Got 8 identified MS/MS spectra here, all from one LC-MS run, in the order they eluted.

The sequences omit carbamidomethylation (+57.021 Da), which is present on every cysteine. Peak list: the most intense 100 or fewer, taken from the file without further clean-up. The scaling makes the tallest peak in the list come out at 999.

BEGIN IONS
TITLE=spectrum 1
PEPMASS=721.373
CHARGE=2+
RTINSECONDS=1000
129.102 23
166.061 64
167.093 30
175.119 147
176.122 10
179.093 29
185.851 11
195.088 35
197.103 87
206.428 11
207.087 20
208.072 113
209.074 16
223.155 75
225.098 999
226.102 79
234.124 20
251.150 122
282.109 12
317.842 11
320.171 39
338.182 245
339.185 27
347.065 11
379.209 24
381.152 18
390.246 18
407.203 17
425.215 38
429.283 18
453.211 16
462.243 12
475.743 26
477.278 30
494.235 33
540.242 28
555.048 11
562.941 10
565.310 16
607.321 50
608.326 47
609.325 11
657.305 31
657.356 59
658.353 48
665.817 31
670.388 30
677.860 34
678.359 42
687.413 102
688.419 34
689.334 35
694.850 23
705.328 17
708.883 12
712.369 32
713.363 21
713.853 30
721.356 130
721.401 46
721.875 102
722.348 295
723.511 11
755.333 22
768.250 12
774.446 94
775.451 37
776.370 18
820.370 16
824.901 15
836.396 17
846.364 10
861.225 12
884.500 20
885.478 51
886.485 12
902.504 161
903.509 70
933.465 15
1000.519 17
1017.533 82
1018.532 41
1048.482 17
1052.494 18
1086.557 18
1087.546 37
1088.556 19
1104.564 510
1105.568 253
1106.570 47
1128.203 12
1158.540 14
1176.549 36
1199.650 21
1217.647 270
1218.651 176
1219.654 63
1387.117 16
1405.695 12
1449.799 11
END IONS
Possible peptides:
1) SHISDQSPLSSKR [near certain, 99%]
Theoretical neutral mass: 1440.7321 Da | Backbone bonds with an ion: 10 of 12
Labelled peaks: [(175.12, "y1"), (390.25, "y3"), (477.28, "y4"), (687.41, "y6"), (774.45, "y7"), (902.50, "y8"), (1017.53, "y9"), (1104.56, "y10"), (1217.65, "y11"), (677.86, "y12 2+"), (225.10, "b2"), (338.18, "b3"), (425.22, "b4"), (540.24, "b5"), (755.33, "b7"), (1052.49, "b10"), (670.39, "y6-NH3"), (884.50, "y8-H2O"), (885.48, "y8-NH3"), (1086.56, "y10-H2O"), (1087.55, "y10-NH3"), (207.09, "b2-H2O"), (320.17, "b3-H2O"), (407.20, "b4-H2O"), (197.10, "a2"), (712.37, "precursor-H2O 2+"), (223.16, "int. HI-CO"), (251.15, "int. HI"), (453.21, "int. HISD"), (176.12, "y1 isotope"), (226.10, "b2 isotope"), (339.19, "b3 isotope"), (678.36, "y12 2+ isotope"), (688.42, "y6 isotope"), (775.45, "y7 isotope"), (886.49, "y8-NH3 isotope"), (903.51, "y8 isotope"), (1018.53, "y9 isotope"), (1088.56, "y10-NH3 isotope"), (1105.57, "y10 isotope"), (1106.57, "y10 2nd isotope"), (1218.65, "y11 isotope"), (1219.65, "y11 2nd isotope")]

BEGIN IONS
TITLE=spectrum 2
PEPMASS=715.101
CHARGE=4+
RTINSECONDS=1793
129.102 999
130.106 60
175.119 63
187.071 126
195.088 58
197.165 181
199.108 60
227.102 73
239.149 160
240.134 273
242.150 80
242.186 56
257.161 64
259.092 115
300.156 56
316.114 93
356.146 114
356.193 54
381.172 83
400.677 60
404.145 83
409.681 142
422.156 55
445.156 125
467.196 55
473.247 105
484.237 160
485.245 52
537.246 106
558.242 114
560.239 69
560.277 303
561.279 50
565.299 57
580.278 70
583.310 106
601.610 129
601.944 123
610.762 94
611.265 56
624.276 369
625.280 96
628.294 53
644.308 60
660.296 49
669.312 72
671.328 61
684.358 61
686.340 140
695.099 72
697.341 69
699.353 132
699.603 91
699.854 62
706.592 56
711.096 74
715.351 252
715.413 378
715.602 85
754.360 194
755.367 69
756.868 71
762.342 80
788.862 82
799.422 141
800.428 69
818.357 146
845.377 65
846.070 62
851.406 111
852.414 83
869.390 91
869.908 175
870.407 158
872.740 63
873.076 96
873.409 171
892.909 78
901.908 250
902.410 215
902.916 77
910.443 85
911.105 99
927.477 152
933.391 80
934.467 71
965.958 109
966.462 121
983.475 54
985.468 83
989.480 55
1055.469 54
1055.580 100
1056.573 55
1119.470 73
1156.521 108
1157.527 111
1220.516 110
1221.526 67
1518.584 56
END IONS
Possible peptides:
1) KIGEEEIQKPEEKVTWDGHSGSM[Oxidation]AR [near certain, 99%]
Theoretical neutral mass: 2856.3712 Da | Backbone bonds with an ion: 16 of 24
Labelled peaks: [(175.12, "y1"), (537.25, "y5"), (624.28, "y6"), (381.17, "y7 2+"), (818.36, "y8"), (409.68, "y8 2+"), (933.39, "y9"), (467.20, "y9 2+"), (1119.47, "y10"), (560.24, "y10 2+"), (1220.52, "y11"), (610.76, "y11 2+"), (660.30, "y12 2+"), (788.86, "y14 2+"), (901.91, "y16 2+"), (601.61, "y16 3+"), (965.96, "y17 2+"), (644.31, "y17 3+"), (872.74, "y23 3+"), (910.44, "y24 3+"), (242.19, "b2"), (686.34, "b6"), (799.42, "b7"), (927.48, "b8"), (1055.58, "b9"), (473.25, "y5-CH4SO"), (560.28, "y6-CH4SO"), (754.36, "y8-CH4SO"), (400.68, "y8-H2O 2+"), (869.39, "y9-CH4SO"), (1055.47, "y10-CH4SO"), (1156.52, "y11-CH4SO"), (628.29, "y12-CH4SO 2+"), (756.87, "y14-CH4SO 2+"), (869.91, "y16-CH4SO 2+"), (892.91, "y16-H2O 2+"), (669.31, "b6-NH3"), (697.34, "b12-NH3 2+"), (300.16, "int. IGE"), (316.11, "int. GEE"), (356.15, "int. PEE"), (445.16, "int. GEEE"), (484.24, "int. KPEE"), (583.31, "int. PEEKV"), (684.36, "int. PEEKVT"), (485.25, "int. KPEE isotope"), (561.28, "y6-CH4SO isotope"), (601.94, "y16 3+ isotope"), (611.27, "y11 2+ isotope"), (625.28, "y6 isotope"), (755.37, "y8-CH4SO isotope"), (800.43, "b7 isotope"), (870.41, "y16-CH4SO 2+ isotope"), (873.08, "y23 3+ isotope"), (873.41, "y23 3+ 2nd isotope"), (902.41, "y16 2+ isotope"), (902.92, "y16 2+ 2nd isotope"), (966.46, "y17 2+ isotope"), (1157.53, "y11-CH4SO isotope"), (1221.53, "y11 isotope")]

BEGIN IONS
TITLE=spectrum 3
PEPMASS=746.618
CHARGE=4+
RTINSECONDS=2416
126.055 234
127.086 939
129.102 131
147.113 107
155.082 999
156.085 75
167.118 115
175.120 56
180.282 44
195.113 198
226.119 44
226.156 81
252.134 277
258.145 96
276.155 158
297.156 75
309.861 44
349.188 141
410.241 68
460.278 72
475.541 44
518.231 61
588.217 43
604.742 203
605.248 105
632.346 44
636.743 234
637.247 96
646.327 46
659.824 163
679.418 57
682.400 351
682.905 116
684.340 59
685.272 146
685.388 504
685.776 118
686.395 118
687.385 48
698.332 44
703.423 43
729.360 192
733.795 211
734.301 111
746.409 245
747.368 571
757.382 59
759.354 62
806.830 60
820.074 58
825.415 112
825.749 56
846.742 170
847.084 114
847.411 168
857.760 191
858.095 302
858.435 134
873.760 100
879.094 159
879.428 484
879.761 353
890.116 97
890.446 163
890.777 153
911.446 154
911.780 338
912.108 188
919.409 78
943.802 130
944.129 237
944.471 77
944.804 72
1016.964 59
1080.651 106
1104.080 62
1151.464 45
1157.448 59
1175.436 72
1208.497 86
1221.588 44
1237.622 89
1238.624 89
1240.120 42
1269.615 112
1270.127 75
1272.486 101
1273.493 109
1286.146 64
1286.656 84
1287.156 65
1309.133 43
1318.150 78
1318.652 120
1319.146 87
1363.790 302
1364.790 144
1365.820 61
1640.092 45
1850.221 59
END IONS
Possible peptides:
1) GPPPPPGDENREM[Oxidation]DDPSVGPKIPQALEK [very likely, 90%]
Theoretical neutral mass: 2982.4393 Da | Backbone bonds with an ion: 10 of 27
Labelled peaks: [(147.11, "y1"), (276.16, "y2"), (460.28, "y4"), (685.39, "y6"), (1080.65, "y10"), (1363.79, "y13"), (682.40, "y13 2+"), (1269.62, "y23 2+"), (846.74, "y23 3+"), (1318.15, "y24 2+"), (879.09, "y24 3+"), (911.45, "y25 3+"), (943.80, "y26 3+"), (155.08, "b2"), (252.13, "b3"), (349.19, "b4"), (129.10, "y1-H2O"), (258.15, "y2-H2O"), (1286.15, "y24-CH4SO 2+"), (1309.13, "y24-H2O 2+"), (127.09, "a2"), (167.12, "int. PP-CO"), (195.11, "int. PP"), (226.12, "int. PQ"), (226.16, "int. PK"), (297.16, "int. PQA"), (410.24, "int. IPQA"), (156.09, "b2 isotope"), (682.91, "y13 2+ isotope"), (686.40, "y6 isotope"), (847.08, "y23 3+ isotope"), (847.41, "y23 3+ 2nd isotope"), (879.43, "y24 3+ isotope"), (879.76, "y24 3+ 2nd isotope"), (911.78, "y25 3+ isotope"), (912.11, "y25 3+ 2nd isotope"), (944.13, "y26 3+ isotope"), (944.47, "y26 3+ 2nd isotope"), (944.80, "y26 3+ 3rd isotope"), (1270.13, "y23 2+ isotope"), (1286.66, "y24-CH4SO 2+ isotope"), (1287.16, "y24-CH4SO 2+ 2nd isotope"), (1318.65, "y24 2+ isotope"), (1319.15, "y24 2+ 2nd isotope"), (1364.79, "y13 isotope")]

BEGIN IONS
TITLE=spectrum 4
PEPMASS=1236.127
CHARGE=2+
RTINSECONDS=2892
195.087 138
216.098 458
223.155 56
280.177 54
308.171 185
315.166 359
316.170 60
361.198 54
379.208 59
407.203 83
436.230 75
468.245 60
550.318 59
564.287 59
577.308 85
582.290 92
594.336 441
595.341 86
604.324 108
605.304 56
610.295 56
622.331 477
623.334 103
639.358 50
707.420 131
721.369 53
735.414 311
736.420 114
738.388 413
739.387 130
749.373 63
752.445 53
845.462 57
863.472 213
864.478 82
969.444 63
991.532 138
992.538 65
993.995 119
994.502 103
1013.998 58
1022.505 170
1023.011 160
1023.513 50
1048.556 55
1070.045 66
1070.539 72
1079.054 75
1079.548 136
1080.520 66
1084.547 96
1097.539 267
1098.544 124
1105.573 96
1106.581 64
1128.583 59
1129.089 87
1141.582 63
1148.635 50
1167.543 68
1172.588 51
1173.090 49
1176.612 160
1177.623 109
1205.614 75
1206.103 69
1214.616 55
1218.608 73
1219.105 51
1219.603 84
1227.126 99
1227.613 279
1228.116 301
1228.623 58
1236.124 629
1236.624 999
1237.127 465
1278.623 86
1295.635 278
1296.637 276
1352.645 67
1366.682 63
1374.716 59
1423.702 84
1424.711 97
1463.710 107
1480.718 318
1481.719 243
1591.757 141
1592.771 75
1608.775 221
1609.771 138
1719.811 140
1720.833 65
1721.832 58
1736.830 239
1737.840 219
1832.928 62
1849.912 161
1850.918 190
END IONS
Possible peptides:
1) TNVLGHLQQGGAPTPFDRNYGTK [near certain, 99%]
Theoretical neutral mass: 2470.2353 Da | Backbone bonds with an ion: 15 of 22
Labelled peaks: [(468.25, "y4"), (582.29, "y5"), (738.39, "y6"), (1097.54, "y9"), (1295.64, "y11"), (1366.68, "y12"), (1423.70, "y13"), (1480.72, "y14"), (1608.78, "y15"), (1736.83, "y16"), (1849.91, "y17"), (994.00, "y18 2+"), (1022.51, "y19 2+"), (1079.05, "y20 2+"), (1128.58, "y21 2+"), (216.10, "b2"), (315.17, "b3"), (622.33, "b6"), (735.41, "b7"), (863.47, "b8"), (991.53, "b9"), (1048.56, "b10"), (1105.57, "b11"), (1176.61, "b12"), (1374.72, "b14"), (721.37, "y6-NH3"), (1080.52, "y9-NH3"), (1278.62, "y11-NH3"), (1463.71, "y14-NH3"), (1591.76, "y15-NH3"), (1719.81, "y16-NH3"), (1014.00, "y19-NH3 2+"), (1070.05, "y20-H2O 2+"), (604.32, "b6-H2O"), (605.30, "b6-NH3"), (845.46, "b8-H2O"), (594.34, "a6"), (707.42, "a7"), (1227.13, "precursor-H2O 2+"), (1227.61, "precursor-NH3 2+"), (1236.12, "precursor 2+"), (195.09, "int. GH"), (308.17, "int. LGH"), (379.21, "int. HLQ"), (436.23, "int. GHLQ"), (316.17, "b3 isotope"), (595.34, "a6 isotope"), (623.33, "b6 isotope"), (736.42, "b7 isotope"), (739.39, "y6 isotope"), (864.48, "b8 isotope"), (992.54, "b9 isotope"), (994.50, "y18 2+ isotope"), (1023.01, "y19 2+ isotope"), (1023.51, "y19 2+ 2nd isotope"), (1070.54, "y20-H2O 2+ isotope"), (1079.55, "y20 2+ isotope"), (1098.54, "y9 isotope"), (1106.58, "b11 isotope"), (1129.09, "y21 2+ isotope"), (1177.62, "b12 isotope"), (1228.12, "precursor-NH3 2+ isotope"), (1228.62, "precursor-NH3 2+ 2nd isotope"), (1236.62, "precursor 2+ isotope"), (1237.13, "precursor 2+ 2nd isotope"), (1296.64, "y11 isotope"), (1424.71, "y13 isotope"), (1481.72, "y14 isotope"), (1592.77, "y15-NH3 isotope"), (1609.77, "y15 isotope"), (1737.84, "y16 isotope"), (1850.92, "y17 isotope")]

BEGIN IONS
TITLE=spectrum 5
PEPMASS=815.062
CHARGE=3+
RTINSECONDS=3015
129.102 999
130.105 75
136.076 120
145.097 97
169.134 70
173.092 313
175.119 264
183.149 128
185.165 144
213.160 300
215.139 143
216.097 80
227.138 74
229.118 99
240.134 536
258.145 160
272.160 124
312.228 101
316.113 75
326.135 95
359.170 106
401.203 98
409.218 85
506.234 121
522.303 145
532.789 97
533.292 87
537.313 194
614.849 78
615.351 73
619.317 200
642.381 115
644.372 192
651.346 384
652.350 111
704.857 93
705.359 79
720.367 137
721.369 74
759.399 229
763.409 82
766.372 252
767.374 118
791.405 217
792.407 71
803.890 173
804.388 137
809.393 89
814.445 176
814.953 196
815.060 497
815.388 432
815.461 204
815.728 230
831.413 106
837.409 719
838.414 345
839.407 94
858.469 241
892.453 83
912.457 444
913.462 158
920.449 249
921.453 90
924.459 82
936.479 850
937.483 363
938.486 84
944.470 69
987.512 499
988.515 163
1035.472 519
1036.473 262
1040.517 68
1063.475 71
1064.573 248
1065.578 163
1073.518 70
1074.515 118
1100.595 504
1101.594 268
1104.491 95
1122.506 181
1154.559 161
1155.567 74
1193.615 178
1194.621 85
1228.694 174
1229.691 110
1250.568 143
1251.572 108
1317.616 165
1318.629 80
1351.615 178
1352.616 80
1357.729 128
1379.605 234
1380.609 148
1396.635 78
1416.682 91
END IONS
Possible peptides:
1) GRYEITAEDSQEKVADEISFR [near certain, 99%]
Theoretical neutral mass: 2442.1663 Da | Backbone bonds with an ion: 16 of 20
Labelled peaks: [(175.12, "y1"), (409.22, "y3"), (522.30, "y4"), (651.35, "y5"), (766.37, "y6"), (837.41, "y7"), (936.48, "y8"), (1064.57, "y9"), (532.79, "y9 2+"), (1193.62, "y10"), (704.86, "y12 2+"), (506.23, "b4"), (619.32, "b5"), (720.37, "b6"), (791.41, "b7"), (920.45, "b8"), (1035.47, "b9"), (1122.51, "b10"), (1250.57, "b11"), (1379.61, "b12"), (803.89, "b14 2+"), (1104.49, "b10-H2O"), (763.41, "a7"), (892.45, "a8"), (1351.62, "a12"), (809.39, "precursor-NH3 3+"), (815.06, "precursor 3+"), (316.11, "int. AED"), (136.08, "Imm-Y"), (533.29, "y9 2+ isotope"), (652.35, "y5 isotope"), (705.36, "y12 2+ isotope"), (721.37, "b6 isotope"), (767.37, "y6 isotope"), (792.41, "b7 isotope"), (804.39, "b14 2+ isotope"), (815.39, "precursor 3+ isotope"), (815.73, "precursor 3+ 2nd isotope"), (838.41, "y7 isotope"), (921.45, "b8 isotope"), (937.48, "y8 isotope"), (938.49, "y8 2nd isotope"), (1036.47, "b9 isotope"), (1065.58, "y9 isotope"), (1194.62, "y10 isotope"), (1251.57, "b11 isotope"), (1352.62, "a12 isotope"), (1380.61, "b12 isotope")]
Looks chimeric with: TAVEKLEVDVIQER, charge 2, m/z 814.95; its peaks: b2 173.09, b3 272.16, b4 401.20, b6 642.38, y5 644.37, y6 759.40, y7 858.47, y8 987.51, y9 1100.60, y10 1228.69, y11 1357.73

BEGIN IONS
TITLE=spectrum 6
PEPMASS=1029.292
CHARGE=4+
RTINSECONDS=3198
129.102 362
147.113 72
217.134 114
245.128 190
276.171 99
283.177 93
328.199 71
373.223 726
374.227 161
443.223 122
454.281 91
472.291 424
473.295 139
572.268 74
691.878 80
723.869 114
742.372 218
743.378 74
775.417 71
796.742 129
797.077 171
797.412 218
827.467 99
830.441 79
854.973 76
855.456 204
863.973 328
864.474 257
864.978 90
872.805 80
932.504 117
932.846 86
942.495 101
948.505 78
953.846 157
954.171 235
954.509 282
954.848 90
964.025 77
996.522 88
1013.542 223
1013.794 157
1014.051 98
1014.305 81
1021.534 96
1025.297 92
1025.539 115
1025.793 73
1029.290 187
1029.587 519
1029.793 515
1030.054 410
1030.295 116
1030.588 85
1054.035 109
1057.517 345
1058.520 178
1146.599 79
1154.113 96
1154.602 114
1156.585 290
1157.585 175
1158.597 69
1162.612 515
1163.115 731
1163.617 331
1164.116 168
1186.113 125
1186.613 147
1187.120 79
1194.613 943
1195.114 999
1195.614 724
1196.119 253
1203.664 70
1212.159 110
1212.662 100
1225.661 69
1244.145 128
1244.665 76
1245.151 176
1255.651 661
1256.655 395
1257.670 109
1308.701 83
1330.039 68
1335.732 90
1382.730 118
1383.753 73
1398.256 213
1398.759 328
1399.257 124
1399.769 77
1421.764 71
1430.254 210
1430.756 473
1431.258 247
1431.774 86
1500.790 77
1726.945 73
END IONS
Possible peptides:
1) KAQDEGLLSDVVPFKVPGKDTVTKDNGIRPSSLEQM[Oxidation]AK [near certain, 99%]
Theoretical neutral mass: 4113.1416 Da | Backbone bonds with an ion: 14 of 37
Labelled peaks: [(147.11, "y1"), (723.87, "y13 2+"), (1194.61, "y22 2+"), (796.74, "y22 3+"), (1244.15, "y23 2+"), (1430.25, "y26 2+"), (953.85, "y26 3+"), (328.20, "b3"), (443.22, "b4"), (572.27, "b5"), (742.37, "b7"), (855.46, "b8"), (942.50, "b9"), (1057.52, "b10"), (1156.59, "b11"), (1255.65, "b12"), (1726.95, "b16"), (863.97, "b16 2+"), (1162.61, "b22 2+"), (775.42, "b22 3+"), (129.10, "y1-H2O"), (691.88, "y13-CH4SO 2+"), (1186.11, "y22-NH3 2+"), (1398.26, "y26-CH4SO 2+"), (1421.76, "y26-NH3 2+"), (854.97, "b16-H2O 2+"), (932.50, "b18-NH3 2+"), (1154.11, "b22-NH3 2+"), (1382.73, "b26-H2O 2+"), (827.47, "a8"), (1029.29, "precursor 4+"), (217.13, "int. PF-CO"), (245.13, "int. PF"), (276.17, "int. FK"), (283.18, "int. PGK"), (373.22, "int. PFK"), (472.29, "int. VPFK"), (374.23, "int. PFK isotope"), (473.30, "int. VPFK isotope"), (743.38, "b7 isotope"), (797.08, "y22 3+ isotope"), (797.41, "y22 3+ 2nd isotope"), (864.47, "b16 2+ isotope"), (864.98, "b16 2+ 2nd isotope"), (1058.52, "b10 isotope"), (1157.59, "b11 isotope"), (1158.60, "b11 2nd isotope"), (1163.12, "b22 2+ isotope"), (1163.62, "b22 2+ 2nd isotope"), (1164.12, "b22 2+ 3rd isotope"), (1186.61, "y22-NH3 2+ isotope"), (1187.12, "y22-NH3 2+ 2nd isotope"), (1195.11, "y22 2+ isotope"), (1195.61, "y22 2+ 2nd isotope"), (1196.12, "y22 2+ 3rd isotope"), (1256.66, "b12 isotope"), (1398.76, "y26-CH4SO 2+ isotope"), (1399.26, "y26-CH4SO 2+ 2nd isotope"), (1399.77, "y26-CH4SO 2+ 3rd isotope"), (1430.76, "y26 2+ isotope"), (1431.26, "y26 2+ 2nd isotope")]

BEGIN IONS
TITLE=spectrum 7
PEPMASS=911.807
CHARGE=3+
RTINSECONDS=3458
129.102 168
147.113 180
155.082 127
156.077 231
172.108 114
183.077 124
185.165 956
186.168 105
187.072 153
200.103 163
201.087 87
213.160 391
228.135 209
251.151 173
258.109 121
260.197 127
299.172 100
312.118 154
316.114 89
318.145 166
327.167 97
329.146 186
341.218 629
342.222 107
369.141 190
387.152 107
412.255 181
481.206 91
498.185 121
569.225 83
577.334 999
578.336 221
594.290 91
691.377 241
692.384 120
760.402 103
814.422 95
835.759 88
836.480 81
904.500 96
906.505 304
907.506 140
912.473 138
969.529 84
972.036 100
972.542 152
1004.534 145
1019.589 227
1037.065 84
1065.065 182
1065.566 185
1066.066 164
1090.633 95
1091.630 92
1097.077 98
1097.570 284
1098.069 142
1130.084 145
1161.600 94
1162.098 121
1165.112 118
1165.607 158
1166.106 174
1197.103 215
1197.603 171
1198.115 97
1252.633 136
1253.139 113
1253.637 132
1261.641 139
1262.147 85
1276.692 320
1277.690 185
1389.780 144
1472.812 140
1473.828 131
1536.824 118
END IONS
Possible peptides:
1) IVQAEGEAEAAKM[Oxidation]LGEALSKNPGYIK [near certain, 99%]
Theoretical neutral mass: 2732.4055 Da | Backbone bonds with an ion: 12 of 25
Labelled peaks: [(147.11, "y1"), (260.20, "y2"), (577.33, "y5"), (691.38, "y6"), (906.51, "y8"), (1019.59, "y9"), (1090.63, "y10"), (1276.69, "y12"), (1389.78, "y13"), (1197.10, "y23 2+"), (213.16, "b2"), (341.22, "b3"), (412.26, "b4"), (129.10, "y1-H2O"), (1472.81, "y14-CH4SO"), (760.40, "y14-NH3 2+"), (1165.11, "y23-CH4SO 2+"), (185.17, "a2"), (155.08, "int. PG"), (172.11, "int. QA-CO"), (183.08, "int. AE-H2O"), (187.07, "int. EG"), (200.10, "int. QA"), (201.09, "int. AE"), (228.14, "int. VQ"), (258.11, "int. AEG"), (299.17, "int. VQA"), (316.11, "int. EGE"), (318.15, "int. PGY"), (329.15, "int. QAE"), (387.15, "int. AEGE"), (186.17, "a2 isotope"), (342.22, "b3 isotope"), (578.34, "y5 isotope"), (692.38, "y6 isotope"), (907.51, "y8 isotope"), (1091.63, "y10 isotope"), (1165.61, "y23-CH4SO 2+ isotope"), (1166.11, "y23-CH4SO 2+ 2nd isotope"), (1197.60, "y23 2+ isotope"), (1198.12, "y23 2+ 2nd isotope"), (1277.69, "y12 isotope"), (1473.83, "y14-CH4SO isotope")]

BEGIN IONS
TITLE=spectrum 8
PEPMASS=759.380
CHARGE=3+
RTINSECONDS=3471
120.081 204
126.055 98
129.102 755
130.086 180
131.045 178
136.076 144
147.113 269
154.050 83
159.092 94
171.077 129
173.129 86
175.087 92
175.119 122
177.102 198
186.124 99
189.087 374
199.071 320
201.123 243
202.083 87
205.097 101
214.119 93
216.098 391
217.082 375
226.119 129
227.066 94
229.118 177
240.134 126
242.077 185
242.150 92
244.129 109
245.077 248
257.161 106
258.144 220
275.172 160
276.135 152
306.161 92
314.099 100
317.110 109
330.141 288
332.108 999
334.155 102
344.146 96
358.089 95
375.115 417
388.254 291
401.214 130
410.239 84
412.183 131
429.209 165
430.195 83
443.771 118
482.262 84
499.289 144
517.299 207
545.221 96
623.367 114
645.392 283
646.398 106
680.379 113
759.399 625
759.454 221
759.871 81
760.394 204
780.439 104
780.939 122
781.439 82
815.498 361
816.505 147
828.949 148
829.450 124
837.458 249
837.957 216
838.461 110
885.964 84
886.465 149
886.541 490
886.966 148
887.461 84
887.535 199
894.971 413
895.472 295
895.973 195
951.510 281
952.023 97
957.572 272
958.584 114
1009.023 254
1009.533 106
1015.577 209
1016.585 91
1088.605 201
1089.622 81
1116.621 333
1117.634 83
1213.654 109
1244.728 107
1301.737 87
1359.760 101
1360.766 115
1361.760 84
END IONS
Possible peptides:
1) [Carbamyl]-SEDLDNSIDKTEAGIKELQK [near certain, 99%]
Theoretical neutral mass: 2275.1179 Da | Backbone bonds with an ion: 17 of 19
Labelled peaks: [(147.11, "y1"), (275.17, "y2"), (388.25, "y3"), (517.30, "y4"), (645.39, "y5"), (815.50, "y7"), (886.54, "y8"), (443.77, "y8 2+"), (1015.58, "y9"), (1116.62, "y10"), (1244.73, "y11"), (1359.76, "y12"), (680.38, "y12 2+"), (780.44, "y14 2+"), (837.46, "y15 2+"), (894.97, "y16 2+"), (951.51, "y17 2+"), (1009.02, "y18 2+"), (131.05, "b1"), (375.12, "b3"), (129.10, "y1-H2O"), (130.09, "y1-NH3"), (257.16, "y2-H2O"), (258.14, "y2-NH3"), (499.29, "y4-H2O"), (828.95, "y15-NH3 2+"), (885.96, "y16-H2O 2+"), (886.47, "y16-NH3 2+"), (242.08, "b2-H2O"), (242.15, "int. AGI"), (317.11, "int. DNS"), (344.15, "int. DLD"), (430.20, "int. LDNS"), (646.40, "y5 isotope"), (780.94, "y14 2+ isotope"), (781.44, "y14 2+ 2nd isotope"), (816.51, "y7 isotope"), (829.45, "y15-NH3 2+ isotope"), (837.96, "y15 2+ isotope"), (838.46, "y15 2+ 2nd isotope"), (886.97, "y16-NH3 2+ isotope"), (887.46, "y16-NH3 2+ 2nd isotope"), (895.47, "y16 2+ isotope"), (895.97, "y16 2+ 2nd isotope"), (1009.53, "y18 2+ isotope"), (1016.59, "y9 isotope"), (1117.63, "y10 isotope"), (1360.77, "y12 isotope"), (1361.76, "y12 2nd isotope")]

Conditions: Species sampled: Homo sapiens. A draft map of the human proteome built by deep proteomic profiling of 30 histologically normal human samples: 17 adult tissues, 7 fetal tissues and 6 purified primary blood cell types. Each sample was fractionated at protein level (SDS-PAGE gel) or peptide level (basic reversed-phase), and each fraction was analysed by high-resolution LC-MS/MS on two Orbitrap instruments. Experimental condition: clinical group: histologically normal; time: fetal; material: ovary; extract: basic reversed-phase peptide fractionation; method: basic reversed-phase fractionation, LTQ Orbitrap Elite; fraction: 16. The protease used was trypsin. How were the ions fragmented? By HCD.